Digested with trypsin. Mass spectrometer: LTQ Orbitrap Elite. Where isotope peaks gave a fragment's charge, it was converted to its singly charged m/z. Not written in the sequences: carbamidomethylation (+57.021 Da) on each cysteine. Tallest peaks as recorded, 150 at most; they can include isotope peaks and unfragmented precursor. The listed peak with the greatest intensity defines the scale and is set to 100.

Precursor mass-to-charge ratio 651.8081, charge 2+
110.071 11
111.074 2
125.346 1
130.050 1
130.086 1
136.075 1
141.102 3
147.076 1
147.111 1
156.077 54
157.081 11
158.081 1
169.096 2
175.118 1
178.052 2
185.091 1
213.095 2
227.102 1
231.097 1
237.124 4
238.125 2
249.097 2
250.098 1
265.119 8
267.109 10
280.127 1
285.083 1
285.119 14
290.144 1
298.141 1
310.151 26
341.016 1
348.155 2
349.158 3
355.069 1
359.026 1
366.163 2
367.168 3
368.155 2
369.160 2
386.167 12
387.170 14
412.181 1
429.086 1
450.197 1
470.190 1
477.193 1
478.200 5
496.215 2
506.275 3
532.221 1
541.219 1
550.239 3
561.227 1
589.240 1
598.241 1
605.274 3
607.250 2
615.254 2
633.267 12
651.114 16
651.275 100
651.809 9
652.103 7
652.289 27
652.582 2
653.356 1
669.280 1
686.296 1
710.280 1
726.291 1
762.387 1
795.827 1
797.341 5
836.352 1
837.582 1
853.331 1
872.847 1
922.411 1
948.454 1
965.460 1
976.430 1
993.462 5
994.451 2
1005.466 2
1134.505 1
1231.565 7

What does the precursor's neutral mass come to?
1301.602 Da, obtained as 2 × (m/z − 1.00728).

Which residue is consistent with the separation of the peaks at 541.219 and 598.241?
That is a gap of 57.022, so it matches glycine (G) (residue mass 57.021).

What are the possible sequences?
APEGGEGAQPVPGH
Match confidence: 99%

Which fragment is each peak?
immonium H at 110.07 | immonium H M+1 at 111.07 | a2+ at 141.10 | y1+ at 156.08 | y1+ M+1 at 157.08 | b2+ at 169.10 | y2+ at 213.10 | internal-PE at 227.10 | b3-H2O+ at 280.13 | b3+ at 298.14 | y3+ at 310.15 | internal-EGAQ at 386.17 | b5+ at 412.18 | y5+ at 506.28 | b6+ at 541.22 | b7+ at 598.24 | parent++ at 651.81 | b8+ at 669.28 | y8+ at 762.39 | b9+ at 797.34 | y10+ at 948.45 | a11+ at 965.46 | b11-NH3+ at 976.43 | b11+ at 993.46 | y11+ at 1005.47 | y12+ at 1134.51 | y13+ at 1231.57